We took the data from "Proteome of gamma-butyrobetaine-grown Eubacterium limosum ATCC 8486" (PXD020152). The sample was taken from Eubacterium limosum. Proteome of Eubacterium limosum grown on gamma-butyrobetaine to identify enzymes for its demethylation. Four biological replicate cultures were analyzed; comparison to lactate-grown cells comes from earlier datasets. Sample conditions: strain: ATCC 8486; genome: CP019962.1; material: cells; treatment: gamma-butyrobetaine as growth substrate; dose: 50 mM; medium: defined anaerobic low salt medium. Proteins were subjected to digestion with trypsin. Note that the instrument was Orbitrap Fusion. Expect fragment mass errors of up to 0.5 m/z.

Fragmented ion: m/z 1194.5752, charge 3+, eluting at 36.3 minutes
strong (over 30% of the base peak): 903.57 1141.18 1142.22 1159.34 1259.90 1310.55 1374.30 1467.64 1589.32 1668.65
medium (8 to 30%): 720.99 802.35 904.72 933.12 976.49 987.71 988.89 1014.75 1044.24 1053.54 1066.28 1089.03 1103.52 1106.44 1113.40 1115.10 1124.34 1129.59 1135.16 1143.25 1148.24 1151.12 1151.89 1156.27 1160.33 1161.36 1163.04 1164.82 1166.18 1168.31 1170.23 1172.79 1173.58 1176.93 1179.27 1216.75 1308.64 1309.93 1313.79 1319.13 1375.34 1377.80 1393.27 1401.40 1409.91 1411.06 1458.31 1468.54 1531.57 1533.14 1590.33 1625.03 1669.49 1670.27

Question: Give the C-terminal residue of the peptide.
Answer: It is lysine (K).

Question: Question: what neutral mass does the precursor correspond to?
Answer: In daltons, 3580.704, from (m/z − 1.00728) × 3.

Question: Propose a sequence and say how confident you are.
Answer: FVSADEDAQTSYYEAVSDYPLGEITVDKVELK
ID confidence: 99%

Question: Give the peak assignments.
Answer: y13++ 720.99, y16++ 903.57, y19++ 1053.54, y22++ 1259.90, y23++ 1310.55, y24++ 1374.30, y25++ 1409.91, y26++ 1467.64, y28++ 1589.32, y29++ 1625.03, y30++ 1668.65

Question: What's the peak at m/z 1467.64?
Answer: The ion y26++ accounts for m/z 1467.64: the last 26 residues (DAQTSYYEAVSDYPLGEITVDKVELK), charge 2+.